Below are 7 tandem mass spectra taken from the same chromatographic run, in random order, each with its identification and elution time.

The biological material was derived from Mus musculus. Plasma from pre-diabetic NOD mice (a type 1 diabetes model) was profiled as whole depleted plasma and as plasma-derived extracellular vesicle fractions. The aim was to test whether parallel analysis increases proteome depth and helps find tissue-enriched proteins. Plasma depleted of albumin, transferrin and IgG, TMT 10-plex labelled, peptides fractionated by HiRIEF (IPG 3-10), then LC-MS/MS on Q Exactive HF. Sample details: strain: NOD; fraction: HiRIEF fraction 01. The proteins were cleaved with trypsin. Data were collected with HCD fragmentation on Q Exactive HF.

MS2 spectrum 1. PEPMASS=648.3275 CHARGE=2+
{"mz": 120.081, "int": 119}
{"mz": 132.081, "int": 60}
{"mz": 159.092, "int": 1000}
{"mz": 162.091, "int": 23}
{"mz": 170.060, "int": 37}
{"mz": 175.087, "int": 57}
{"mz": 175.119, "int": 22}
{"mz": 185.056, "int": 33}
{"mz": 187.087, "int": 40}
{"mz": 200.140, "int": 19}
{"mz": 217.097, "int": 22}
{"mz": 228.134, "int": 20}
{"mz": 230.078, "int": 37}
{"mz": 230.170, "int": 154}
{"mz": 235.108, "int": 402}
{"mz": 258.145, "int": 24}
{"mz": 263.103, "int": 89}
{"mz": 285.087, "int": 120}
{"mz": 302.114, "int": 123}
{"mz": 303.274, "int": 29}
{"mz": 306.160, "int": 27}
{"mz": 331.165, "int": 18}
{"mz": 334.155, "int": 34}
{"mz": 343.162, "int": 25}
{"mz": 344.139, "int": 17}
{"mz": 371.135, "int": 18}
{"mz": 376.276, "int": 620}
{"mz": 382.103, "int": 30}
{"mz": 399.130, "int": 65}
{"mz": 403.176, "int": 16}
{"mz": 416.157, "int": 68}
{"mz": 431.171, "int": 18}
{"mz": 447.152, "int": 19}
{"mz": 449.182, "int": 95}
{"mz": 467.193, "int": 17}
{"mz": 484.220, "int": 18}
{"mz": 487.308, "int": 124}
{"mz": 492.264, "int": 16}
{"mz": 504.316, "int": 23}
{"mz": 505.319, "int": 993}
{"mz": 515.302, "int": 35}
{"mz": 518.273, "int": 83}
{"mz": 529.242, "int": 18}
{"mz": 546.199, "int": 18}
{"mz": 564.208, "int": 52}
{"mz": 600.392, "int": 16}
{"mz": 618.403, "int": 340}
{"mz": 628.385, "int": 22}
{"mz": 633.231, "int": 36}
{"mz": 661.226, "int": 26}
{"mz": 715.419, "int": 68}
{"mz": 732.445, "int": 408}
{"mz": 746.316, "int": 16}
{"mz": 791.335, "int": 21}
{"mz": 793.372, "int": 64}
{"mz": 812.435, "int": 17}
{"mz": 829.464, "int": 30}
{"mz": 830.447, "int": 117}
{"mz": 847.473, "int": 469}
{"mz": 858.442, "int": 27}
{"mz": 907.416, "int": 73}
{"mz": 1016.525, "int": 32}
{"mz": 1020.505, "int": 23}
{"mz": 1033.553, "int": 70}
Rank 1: DFWDNLEK(+229.16) [0.99]
Marked peaks:
120.081: Imm-F
159.092: Imm-W
200.140: int(NL-CO)
228.134: int(NL)
230.078: int(DN)
230.170: tag ion
235.108: a2
263.103: b2
302.114: int(WD)
306.160: int(FW-CO)
334.155: int(FW)
343.162: int(DNL)
376.276: y1
416.157: int(WDN)
431.171: b3-H2O
449.182: b3
487.308: y2-H2O
505.319: y2
529.242: int(WDNL)
546.199: b4-H2O
564.208: b4
600.392: y3-H2O
618.403: y3
661.226: b5-NH3
715.419: y4-NH3
732.445: y4
791.335: b6
829.464: y5-H2O
830.447: y5-NH3
847.473: y5
1016.525: y6-NH3
1033.553: y6
Recorded at 56.6 min

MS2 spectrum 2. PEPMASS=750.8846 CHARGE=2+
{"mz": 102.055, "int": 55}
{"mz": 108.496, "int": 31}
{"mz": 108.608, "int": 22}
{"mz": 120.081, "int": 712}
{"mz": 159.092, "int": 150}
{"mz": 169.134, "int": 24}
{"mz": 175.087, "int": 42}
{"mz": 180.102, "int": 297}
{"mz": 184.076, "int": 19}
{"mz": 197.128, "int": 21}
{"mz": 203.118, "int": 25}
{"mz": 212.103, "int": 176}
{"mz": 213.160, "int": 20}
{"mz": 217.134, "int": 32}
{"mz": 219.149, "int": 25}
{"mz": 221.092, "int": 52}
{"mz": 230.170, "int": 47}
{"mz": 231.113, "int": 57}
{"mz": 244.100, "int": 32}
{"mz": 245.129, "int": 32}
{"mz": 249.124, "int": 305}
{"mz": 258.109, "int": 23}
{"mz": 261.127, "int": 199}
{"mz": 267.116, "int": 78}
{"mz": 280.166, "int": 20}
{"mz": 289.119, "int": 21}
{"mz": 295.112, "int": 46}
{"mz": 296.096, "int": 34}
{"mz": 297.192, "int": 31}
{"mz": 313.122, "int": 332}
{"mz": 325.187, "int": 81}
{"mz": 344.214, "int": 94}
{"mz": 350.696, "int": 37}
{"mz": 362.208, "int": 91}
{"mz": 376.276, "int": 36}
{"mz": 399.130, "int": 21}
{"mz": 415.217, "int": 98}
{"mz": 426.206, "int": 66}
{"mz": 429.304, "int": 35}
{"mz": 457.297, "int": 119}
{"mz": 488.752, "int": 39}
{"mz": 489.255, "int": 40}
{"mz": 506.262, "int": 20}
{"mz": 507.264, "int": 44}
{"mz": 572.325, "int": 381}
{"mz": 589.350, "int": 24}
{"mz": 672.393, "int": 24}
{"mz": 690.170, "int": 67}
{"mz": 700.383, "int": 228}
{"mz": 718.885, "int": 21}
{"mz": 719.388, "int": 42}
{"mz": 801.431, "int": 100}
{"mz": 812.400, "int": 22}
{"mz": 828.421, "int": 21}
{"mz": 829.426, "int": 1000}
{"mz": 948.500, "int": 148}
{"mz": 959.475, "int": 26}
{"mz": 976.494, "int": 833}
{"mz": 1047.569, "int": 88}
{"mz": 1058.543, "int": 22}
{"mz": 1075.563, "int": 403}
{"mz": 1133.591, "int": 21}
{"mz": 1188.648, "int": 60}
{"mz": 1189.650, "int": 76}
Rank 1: (+229.16)-NIDQEFVLM(+15.99)F [0.99]
Marked peaks:
102.055: Imm-E
120.081: Imm-F
213.160: int(VL)
230.170: tag ion
249.124: y2-CH4SO
258.109: int(QE)
261.127: int(LM(+15.99))
295.112: y2-H2O
313.122: y2
344.214: b1
362.208: y3-CH4SO
426.206: y3
429.304: a2
457.297: b2
507.264: y4-H2O
572.325: b3
672.393: a4
700.383: b4
718.885: precursor-CH4SO²⁺
801.431: a5
812.400: b5-NH3
829.426: b5
948.500: a6
959.475: b6-NH3
976.494: b6
1047.569: a7
1058.543: b7-NH3
1075.563: b7
1188.648: b8
1189.650: b8 iso1
Recorded at 59.2 min

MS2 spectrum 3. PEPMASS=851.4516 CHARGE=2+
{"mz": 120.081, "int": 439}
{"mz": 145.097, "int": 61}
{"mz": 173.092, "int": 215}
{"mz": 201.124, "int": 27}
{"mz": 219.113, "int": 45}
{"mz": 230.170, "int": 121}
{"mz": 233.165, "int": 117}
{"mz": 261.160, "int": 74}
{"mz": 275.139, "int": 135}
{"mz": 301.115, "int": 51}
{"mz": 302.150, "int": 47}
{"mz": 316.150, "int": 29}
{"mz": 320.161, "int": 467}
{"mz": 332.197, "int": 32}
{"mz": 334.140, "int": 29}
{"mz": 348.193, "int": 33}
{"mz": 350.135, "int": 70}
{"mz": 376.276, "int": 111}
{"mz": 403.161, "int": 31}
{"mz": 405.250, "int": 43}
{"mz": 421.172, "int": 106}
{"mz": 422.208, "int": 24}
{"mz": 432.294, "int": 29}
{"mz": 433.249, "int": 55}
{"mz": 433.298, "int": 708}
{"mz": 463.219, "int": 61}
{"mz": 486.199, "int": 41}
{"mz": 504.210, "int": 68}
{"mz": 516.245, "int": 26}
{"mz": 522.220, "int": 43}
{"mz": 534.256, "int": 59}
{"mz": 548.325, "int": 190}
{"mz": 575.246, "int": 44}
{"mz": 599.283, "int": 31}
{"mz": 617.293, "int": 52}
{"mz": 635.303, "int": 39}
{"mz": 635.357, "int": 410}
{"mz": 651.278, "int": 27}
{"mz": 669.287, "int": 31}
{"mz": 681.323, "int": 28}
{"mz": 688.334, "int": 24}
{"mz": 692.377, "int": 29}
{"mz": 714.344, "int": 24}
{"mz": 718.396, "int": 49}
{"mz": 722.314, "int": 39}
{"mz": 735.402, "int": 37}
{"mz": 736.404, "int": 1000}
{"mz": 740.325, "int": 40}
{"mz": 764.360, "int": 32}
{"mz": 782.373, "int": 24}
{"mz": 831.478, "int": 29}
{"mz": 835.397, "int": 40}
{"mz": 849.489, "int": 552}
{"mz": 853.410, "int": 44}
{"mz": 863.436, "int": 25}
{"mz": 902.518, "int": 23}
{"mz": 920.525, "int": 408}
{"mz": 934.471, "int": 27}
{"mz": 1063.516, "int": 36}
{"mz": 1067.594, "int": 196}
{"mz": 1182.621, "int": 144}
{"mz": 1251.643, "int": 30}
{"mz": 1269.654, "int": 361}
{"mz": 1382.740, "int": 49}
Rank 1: TAFISDFAITSDGK(+229.16) [0.99]
Marked peaks:
120.081: Imm-F
145.097: a2
173.092: b2
201.124: int(IS)
219.113: int(AF)
230.170: tag ion
233.165: int(FI-CO)
261.160: int(FI)
302.150: b3-H2O
316.150: int(ISD)
320.161: b3
332.197: int(AFI)
334.140: int(DFA)
348.193: int(FIS)
350.135: int(SDF)
376.276: y1
405.250: a4
421.172: int(SDFA)
433.249: b4
433.298: y2
463.219: int(FISD)
548.325: y3
617.293: b6-H2O
635.303: b6
635.357: y4
718.396: y5-H2O
736.404: y5
764.360: b7-H2O
782.373: b7
831.478: y6-H2O
835.397: b8-H2O
849.489: y6
853.410: b8
902.518: y7-H2O
920.525: y7
1067.594: y8
1182.621: y9
1251.643: y10-H2O
1269.654: y10
1382.740: y11
Recorded at 46.5 min

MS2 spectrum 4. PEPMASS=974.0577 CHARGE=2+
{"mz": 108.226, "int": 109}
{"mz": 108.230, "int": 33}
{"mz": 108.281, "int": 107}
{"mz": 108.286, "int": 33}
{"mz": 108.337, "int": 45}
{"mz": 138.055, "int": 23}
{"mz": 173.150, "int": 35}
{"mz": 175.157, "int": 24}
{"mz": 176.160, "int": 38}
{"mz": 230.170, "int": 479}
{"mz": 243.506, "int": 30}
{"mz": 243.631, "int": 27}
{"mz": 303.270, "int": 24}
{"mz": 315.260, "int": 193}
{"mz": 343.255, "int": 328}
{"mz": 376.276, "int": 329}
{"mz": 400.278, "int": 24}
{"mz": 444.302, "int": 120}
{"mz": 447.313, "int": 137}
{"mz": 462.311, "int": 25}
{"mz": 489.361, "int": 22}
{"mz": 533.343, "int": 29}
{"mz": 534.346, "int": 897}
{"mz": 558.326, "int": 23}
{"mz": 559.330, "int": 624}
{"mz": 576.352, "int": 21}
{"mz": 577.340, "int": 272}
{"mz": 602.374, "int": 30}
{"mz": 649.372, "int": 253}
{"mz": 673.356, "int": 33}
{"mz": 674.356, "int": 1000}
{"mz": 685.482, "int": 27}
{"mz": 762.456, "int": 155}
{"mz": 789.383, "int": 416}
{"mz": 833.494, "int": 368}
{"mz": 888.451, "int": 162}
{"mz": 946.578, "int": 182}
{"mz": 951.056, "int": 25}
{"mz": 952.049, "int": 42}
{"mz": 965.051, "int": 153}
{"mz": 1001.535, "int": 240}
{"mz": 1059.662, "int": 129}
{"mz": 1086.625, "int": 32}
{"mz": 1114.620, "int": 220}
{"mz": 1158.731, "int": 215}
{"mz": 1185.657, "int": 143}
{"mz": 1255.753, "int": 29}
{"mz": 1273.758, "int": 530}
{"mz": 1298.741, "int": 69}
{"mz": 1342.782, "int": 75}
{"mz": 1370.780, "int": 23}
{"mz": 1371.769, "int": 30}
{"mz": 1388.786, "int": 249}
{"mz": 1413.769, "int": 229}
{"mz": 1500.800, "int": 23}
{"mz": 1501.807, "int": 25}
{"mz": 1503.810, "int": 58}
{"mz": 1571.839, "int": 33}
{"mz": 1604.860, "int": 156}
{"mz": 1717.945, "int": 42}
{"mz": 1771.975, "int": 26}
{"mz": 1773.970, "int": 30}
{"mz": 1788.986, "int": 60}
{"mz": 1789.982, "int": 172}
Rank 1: (+229.16)-ITDN(+0.98)DVLIAIDSAK(+229.16) [0.99]
Marked peaks:
230.170: tag ion
315.260: a1
343.255: b1
376.276: y1
444.302: b2
447.313: y2
534.346: y3
559.330: b3
649.372: y4
674.356: b4
762.456: y5
789.383: b5
833.494: y6
888.451: b6
946.578: y7
965.051: precursor-H2O²⁺
1001.535: b7
1059.662: y8
1086.625: a8
1114.620: b8
1158.731: y9
1185.657: b9
1255.753: y10-H2O
1273.758: y10
1298.741: b10
1370.780: y11-H2O
1371.769: y11-NH3
1388.786: y11
1413.769: b11
1500.800: b12
1501.807: b12 iso1
1503.810: y12
1571.839: b13
1604.860: y13
Recorded at 52.4 min

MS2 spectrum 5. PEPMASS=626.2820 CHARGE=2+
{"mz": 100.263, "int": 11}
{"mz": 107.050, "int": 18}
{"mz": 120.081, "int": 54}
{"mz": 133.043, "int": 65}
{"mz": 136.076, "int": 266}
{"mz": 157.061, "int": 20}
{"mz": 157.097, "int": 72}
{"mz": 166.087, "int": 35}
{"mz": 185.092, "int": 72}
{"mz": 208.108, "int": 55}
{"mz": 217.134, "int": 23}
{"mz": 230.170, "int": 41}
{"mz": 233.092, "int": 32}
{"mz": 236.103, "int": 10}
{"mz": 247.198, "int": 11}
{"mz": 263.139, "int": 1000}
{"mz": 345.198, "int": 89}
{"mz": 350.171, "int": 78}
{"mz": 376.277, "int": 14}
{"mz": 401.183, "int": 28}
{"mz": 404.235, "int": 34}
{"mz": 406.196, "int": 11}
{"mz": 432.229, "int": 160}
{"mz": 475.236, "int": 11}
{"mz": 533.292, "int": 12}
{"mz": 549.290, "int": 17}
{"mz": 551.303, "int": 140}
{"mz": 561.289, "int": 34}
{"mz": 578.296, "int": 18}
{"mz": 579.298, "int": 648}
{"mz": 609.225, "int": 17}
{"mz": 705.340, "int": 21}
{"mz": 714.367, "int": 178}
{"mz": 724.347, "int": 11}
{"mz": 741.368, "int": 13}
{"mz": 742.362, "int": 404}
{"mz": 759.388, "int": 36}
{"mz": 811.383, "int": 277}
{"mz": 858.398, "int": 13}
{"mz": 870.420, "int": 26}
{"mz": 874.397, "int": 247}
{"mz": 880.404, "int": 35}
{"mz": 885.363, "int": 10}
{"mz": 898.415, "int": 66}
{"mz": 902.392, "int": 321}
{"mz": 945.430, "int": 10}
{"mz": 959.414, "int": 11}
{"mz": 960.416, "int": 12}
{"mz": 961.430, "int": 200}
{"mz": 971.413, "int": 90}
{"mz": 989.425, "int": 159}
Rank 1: (+229.16)-DSFYC(+57.02)SPF [0.99]
Marked peaks:
120.081: Imm-F
133.043: Imm-C(cam)
136.076: Imm-Y
157.097: int(SP-CO)
166.087: y1
185.092: int(SP)
230.170: tag ion
263.139: y2
345.198: b1
350.171: y3
404.235: a2
432.229: b2
551.303: a3
561.289: b3-H2O
579.298: b3
714.367: a4
724.347: b4-H2O
742.362: b4
874.397: a5
902.392: b5
961.430: a6
971.413: b6-H2O
989.425: b6
Recorded at 50.1 min

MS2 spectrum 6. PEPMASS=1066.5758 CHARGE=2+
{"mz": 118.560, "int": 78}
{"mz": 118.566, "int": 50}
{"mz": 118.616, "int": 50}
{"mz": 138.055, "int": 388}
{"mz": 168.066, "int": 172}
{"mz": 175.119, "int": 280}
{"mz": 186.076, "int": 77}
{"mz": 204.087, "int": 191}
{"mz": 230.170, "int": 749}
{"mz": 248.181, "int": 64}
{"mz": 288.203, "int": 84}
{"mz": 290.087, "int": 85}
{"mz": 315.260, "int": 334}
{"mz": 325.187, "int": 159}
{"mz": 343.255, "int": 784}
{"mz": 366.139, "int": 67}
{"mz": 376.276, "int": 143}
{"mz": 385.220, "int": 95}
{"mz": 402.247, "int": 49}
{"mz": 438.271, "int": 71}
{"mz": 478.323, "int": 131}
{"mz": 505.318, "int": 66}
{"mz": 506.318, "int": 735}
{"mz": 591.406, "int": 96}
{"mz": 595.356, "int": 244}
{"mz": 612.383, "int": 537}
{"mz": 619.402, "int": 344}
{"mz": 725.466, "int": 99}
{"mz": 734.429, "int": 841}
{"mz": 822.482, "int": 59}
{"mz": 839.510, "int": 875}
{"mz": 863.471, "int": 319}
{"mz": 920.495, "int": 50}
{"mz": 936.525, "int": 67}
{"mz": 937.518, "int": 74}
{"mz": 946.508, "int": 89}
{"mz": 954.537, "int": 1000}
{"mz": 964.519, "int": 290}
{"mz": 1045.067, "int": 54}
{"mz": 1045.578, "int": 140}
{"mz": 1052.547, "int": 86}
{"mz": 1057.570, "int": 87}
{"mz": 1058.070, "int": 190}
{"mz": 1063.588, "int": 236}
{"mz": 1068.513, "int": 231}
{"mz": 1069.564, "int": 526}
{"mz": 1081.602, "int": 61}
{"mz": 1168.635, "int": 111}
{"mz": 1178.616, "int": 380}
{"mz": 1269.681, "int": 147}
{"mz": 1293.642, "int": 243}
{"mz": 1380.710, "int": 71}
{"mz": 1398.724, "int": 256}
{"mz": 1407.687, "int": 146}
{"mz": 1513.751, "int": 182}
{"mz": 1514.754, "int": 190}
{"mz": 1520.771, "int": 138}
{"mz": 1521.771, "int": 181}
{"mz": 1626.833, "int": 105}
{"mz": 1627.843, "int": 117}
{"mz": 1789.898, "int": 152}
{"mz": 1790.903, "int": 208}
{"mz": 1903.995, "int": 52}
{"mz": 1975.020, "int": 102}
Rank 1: (+229.16)-LYIDETVN(+0.98)DNIPLNLR [0.99]
Marked peaks:
175.119: y1
230.170: tag ion
288.203: y2
315.260: a1
325.187: int(NIP)
343.255: b1
385.220: y3-NH3
402.247: y3
438.271: int(NIPL)
478.323: a2
506.318: b2
591.406: a3
595.356: y5-NH3
612.383: y5
619.402: b3
725.466: y6
734.429: b4
822.482: y7-NH3
839.510: y7
863.471: b5
936.525: y8-H2O
937.518: y8-NH3
946.508: b6-H2O
954.537: y8
964.519: b6
1045.578: b7-H2O
1052.547: y9-NH3
1057.570: precursor-H2O²⁺
1058.070: precursor-NH3²⁺
1063.588: b7
1069.564: y9
1168.635: y10
1178.616: b8
1269.681: y11
1293.642: b9
1380.710: y12-H2O
1398.724: y12
1407.687: b10
1513.751: y13
1514.754: y13 iso1
1520.771: b11
1521.771: b11 iso1
1626.833: y14
1627.843: y14 iso1
1789.898: y15
1790.903: y15 iso1
Recorded at 52.2 min

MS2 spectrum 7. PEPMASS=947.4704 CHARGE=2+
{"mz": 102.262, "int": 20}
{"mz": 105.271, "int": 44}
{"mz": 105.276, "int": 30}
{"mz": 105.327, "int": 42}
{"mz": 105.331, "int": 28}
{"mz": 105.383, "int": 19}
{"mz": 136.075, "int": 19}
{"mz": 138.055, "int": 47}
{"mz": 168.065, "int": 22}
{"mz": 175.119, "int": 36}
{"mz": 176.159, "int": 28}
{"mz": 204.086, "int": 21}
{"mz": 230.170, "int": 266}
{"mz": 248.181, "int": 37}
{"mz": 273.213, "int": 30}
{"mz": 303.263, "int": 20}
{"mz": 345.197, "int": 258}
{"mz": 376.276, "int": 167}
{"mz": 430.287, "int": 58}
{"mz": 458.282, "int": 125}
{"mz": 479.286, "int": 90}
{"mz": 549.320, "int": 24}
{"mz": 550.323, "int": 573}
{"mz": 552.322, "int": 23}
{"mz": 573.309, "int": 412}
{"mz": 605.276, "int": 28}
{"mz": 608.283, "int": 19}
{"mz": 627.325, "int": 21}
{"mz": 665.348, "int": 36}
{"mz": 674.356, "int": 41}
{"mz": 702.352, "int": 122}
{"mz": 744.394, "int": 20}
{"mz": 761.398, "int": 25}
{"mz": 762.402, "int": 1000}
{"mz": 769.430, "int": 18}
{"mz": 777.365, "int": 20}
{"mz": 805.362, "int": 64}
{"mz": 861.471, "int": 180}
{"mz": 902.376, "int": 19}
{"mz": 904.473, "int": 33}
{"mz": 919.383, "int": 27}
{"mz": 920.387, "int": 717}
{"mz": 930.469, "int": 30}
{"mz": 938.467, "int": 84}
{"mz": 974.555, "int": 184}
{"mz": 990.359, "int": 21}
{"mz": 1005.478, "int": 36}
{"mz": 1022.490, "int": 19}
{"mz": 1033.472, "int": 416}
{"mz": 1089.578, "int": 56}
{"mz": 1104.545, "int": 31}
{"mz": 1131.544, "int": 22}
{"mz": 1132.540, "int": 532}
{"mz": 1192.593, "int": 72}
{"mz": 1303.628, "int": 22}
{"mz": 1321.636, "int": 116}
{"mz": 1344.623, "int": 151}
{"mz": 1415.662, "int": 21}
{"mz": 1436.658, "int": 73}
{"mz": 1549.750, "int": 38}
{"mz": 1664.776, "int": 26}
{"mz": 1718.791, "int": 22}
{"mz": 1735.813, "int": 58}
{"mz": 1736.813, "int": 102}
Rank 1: (+229.16)-DIDECDIVPDACK(+229.16) [0.99]
Marked peaks:
230.170: tag ion
345.197: b1
376.276: y1
430.287: a2
458.282: b2
479.286: y2
550.323: y3
573.309: b3
665.348: y4
674.356: a4
702.352: b4
744.394: y5-H2O
762.402: y5
777.365: a5
805.362: b5
861.471: y6
902.376: b6-H2O
920.387: b6
938.467: precursor-H2O²⁺
974.555: y7
1005.478: a7
1033.472: b7
1089.578: y8
1104.545: a8
1132.540: b8
1192.593: y9
1303.628: y10-H2O
1321.636: y10
1344.623: b10
1415.662: b11
1436.658: y11
1549.750: y12
Recorded at 45.7 min